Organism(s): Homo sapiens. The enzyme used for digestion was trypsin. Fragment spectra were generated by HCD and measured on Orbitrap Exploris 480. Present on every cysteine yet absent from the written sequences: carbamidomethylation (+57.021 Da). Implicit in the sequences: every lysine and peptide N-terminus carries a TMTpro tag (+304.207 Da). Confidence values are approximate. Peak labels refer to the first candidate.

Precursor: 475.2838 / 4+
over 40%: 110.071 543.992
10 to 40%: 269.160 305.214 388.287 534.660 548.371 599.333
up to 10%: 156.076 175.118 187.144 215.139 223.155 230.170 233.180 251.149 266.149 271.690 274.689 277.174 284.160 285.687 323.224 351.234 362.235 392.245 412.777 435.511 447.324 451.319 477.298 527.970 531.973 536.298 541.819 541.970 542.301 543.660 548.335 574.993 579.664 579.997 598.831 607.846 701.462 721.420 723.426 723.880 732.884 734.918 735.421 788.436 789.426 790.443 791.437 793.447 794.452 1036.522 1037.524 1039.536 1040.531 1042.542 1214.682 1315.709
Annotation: imm. H (110.071); intact tag (305.214); y3++ (351.234); y1 (451.319); b3++ (477.298); b4++ (541.819); b5++ (599.333); y3 (701.462)
Suggested sequence: KESEDHLK (confidence 0.85); else other (confidence 0.15)
Mods: only the fixed ones
Precursor mass error: -1.6 ppm
Bond coverage: 4 of 7
Protein's organism: Homo sapiens
Neutral mass: 1897.106 Da